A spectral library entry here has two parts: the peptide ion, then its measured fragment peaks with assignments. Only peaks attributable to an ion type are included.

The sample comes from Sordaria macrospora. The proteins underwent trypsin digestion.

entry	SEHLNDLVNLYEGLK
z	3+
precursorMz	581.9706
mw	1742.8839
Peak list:
[696.296:100] "b6"
[836.453:72] "y7"
[809.380:58] "b7"
[609.326:53] "y5"
[136.076:38] "imm. Y"
[159.076:36] "int. EG-CO"
[317.218:23] "y3"
[187.071:22] "int. EG"
[722.407:21] "y6"
[129.102:20] "y1-H2O"
[819.422:20] "y7-NH3"
[354.141:18] "b3"
[446.259:18] "y4"
[147.113:15] "y1"
[350.134:12] "int. YEG"
[200.139:11] "int. LN-CO"
[391.196:10] "int. NLY"
[781.383:8] "a7"
[935.517:8] "y8"
[792.351:7] "b7-NH3"
[480.220:6] "int. HLND"
[428.253:6] "y4-H2O"
[130.087:6] "y1-NH3"
[467.218:5] "b4"
[228.135:5] "int. LN"
[293.114:5] "int. YE"
[679.267:5] "b6-NH3"
END
Confidence in the match: 99%

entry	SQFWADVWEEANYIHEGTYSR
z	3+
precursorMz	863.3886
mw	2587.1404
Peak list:
[216.098:100] "b2"
[849.384:100] "y7"
[1568.689:74] "y13"
[2039.908:72] "y17"
[1754.786:66] "y14"
[1439.655:64] "y12"
[1310.614:53] "y11"
[962.467:50] "y8"
[712.325:39] "y6"
[1239.574:37] "y10"
[363.166:36] "b3"
[583.283:35] "y5"
[1853.841:32] "y15"
[1125.533:32] "y9"
[334.154:24] "int. FW"
[373.150:20] "int. WAD"
[306.160:16] "int. FW-CO"
[620.285:14] "b5"
[549.245:10] "b4"
[520.218:9] "int. FWAD"
[199.071:8] "b2-NH3"
[445.172:8] "int. WEE"
[472.216:8] "int. WADV"
[316.129:8] "int. WE"
[984.937:7] "y16++"
[869.379:7] "y14-NH3++"
[1113.498:6] "y18++"
[1011.945:6] "y17-NH3++"
[425.210:6] "y3"
[405.193:5] "int. FWA"
[1551.677:5] "y13-NH3"
[711.324:4] "y12-H2O++"
[530.223:4] "int. DVWE"
[346.139:4] "b3-NH3"
[262.150:4] "y2"
[198.088:4] "b2-H2O"
[288.134:4] "int. WE-CO"
[1422.626:3] "y12-NH3"
END
Confidence in the match: 99%

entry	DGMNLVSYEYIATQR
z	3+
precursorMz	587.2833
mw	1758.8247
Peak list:
[475.262:100] "y4"
[136.076:81] "imm. Y"
[751.410:35] "y6"
[404.224:26] "y3"
[175.119:20] "y1"
[531.226:17] "b5"
[880.442:13] "y7"
[200.139:12] "int. NL-CO"
[1130.537:12] "y9"
[228.134:11] "int. NL"
[223.107:9] "int. SY-CO"
[457.251:7] "y4-H2O"
[251.103:6] "int. SY"
[303.177:5] "y2"
[418.134:4] "b4"
[185.165:4] "int. LV-CO"
[380.146:4] "int. SYE"
[992.403:4] "b9-NH3"
[304.094:4] "b3"
[293.114:3] "int. YE"
[458.243:3] "y4-NH3"
[213.160:3] "int. LV"
[265.118:3] "int. YE-CO"
[286.149:3] "y2-NH3"
[700.303:2] "b7-NH3"
[327.203:2] "int. NLV"
[246.089:2] "int. MN"
END
Confidence in the match: 99%

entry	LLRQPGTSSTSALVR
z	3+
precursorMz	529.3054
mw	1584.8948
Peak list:
[545.340:100] "y5"
[733.419:69] "y7"
[646.389:66] "y6"
[820.452:50] "y8"
[458.308:43] "y4"
[175.119:27] "y1"
[387.272:26] "y3"
[665.410:26] "b6"
[199.180:25] "a2"
[680.372:21] "y13++"
[766.457:21] "b7"
[697.399:20] "b14-H2O++"
[1472.819:18] "y14"
[921.496:18] "y9"
[383.275:13] "b3"
[748.446:13] "b7-H2O"
[853.489:11] "b8"
[171.076:10] "int. TS-H2O"
[274.187:10] "y2"
[835.483:9] "b8-H2O"
[738.463:9] "a7"
[418.244:8] "b8-H2O++"
[1454.805:8] "y14-H2O"
[940.518:7] "b9"
[189.087:7] "int. TS"
[161.092:7] "int. TS-CO"
[257.161:6] "y2-NH3"
[333.207:6] "b6++"
[978.516:5] "y10"
[227.175:5] "b2"
[155.081:5] "int. PG"
[715.405:5] "y7-H2O"
[802.437:5] "y8-H2O"
[912.519:4] "a9"
[383.729:4] "b7++"
[370.245:4] "y3-NH3"
END
Confidence in the match: 99%

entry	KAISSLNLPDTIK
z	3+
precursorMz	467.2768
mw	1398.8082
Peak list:
[573.324:100] "y5"
[714.413:35] "b7"
[487.287:29] "b5"
[600.372:19] "b6"
[314.134:18] "int. PDT"
[800.450:15] "y7"
[686.408:15] "y6"
[697.387:15] "b7-NH3"
[469.276:13] "b5-H2O"
[361.245:11] "y3"
[476.272:11] "y4"
[287.166:11] "y5++"
[783.424:9] "y7-NH3"
[200.139:8] "b2"
[129.102:8] "y1-H2O"
[147.113:7] "y1"
[296.123:7] "int. PDT-H2O"
[555.312:7] "y5-H2O"
[427.217:6] "int. LPDT"
[313.222:5] "b3"
[696.401:5] "b7-H2O"
[582.359:4] "b6-H2O"
[260.196:4] "y2"
[213.086:4] "int. PD"
[228.134:4] "int. LN"
[382.242:4] "b4-H2O"
[130.086:3] "y1-NH3"
[402.201:3] "int. SSLN"
[572.374:3] "a6"
[400.255:2] "b4"
[295.212:2] "b3-H2O"
[183.113:2] "b2-NH3"
[827.492:1] "b8"
[810.472:1] "b8-NH3"
[343.233:1] "y3-H2O"
END
Confidence in the match: 99%